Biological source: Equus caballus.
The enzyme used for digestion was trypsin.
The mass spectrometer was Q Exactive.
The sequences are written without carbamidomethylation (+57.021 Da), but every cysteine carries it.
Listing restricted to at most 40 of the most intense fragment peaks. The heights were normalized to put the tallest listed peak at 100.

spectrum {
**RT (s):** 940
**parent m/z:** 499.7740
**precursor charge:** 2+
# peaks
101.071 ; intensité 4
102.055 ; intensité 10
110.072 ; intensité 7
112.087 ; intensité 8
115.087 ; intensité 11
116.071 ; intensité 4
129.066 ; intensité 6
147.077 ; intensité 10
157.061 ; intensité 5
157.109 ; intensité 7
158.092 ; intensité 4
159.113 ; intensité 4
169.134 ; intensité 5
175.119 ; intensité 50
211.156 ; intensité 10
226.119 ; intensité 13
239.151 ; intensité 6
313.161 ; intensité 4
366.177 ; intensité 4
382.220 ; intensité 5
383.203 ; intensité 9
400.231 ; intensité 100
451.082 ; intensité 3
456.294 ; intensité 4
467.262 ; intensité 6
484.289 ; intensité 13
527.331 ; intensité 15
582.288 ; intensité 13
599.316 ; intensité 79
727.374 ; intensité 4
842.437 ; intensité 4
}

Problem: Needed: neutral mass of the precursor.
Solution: 997.533 Da, from (m/z − 1.00728) × 2.

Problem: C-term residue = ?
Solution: Arginine (R)

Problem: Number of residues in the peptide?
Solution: It has 8 residues.

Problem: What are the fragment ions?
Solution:
Q immonium	101.071
E immonium	102.055
R-NH3 immonium	112.087
y1-H2O	157.109
y1-NH3	158.092
y1	175.119
int PQ	226.119
b2-NH3	239.151
y3-H2O	382.220
y3-NH3	383.203
y3	400.231
a4	456.294
b4-NH3	467.262
b4	484.289
b5-NH3	582.288
b5	599.316
y7	842.437

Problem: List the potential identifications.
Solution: {"RVVEDPQR": 0.98}

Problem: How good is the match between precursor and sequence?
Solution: The expected m/z is 499.7725, making the error +3.0 ppm.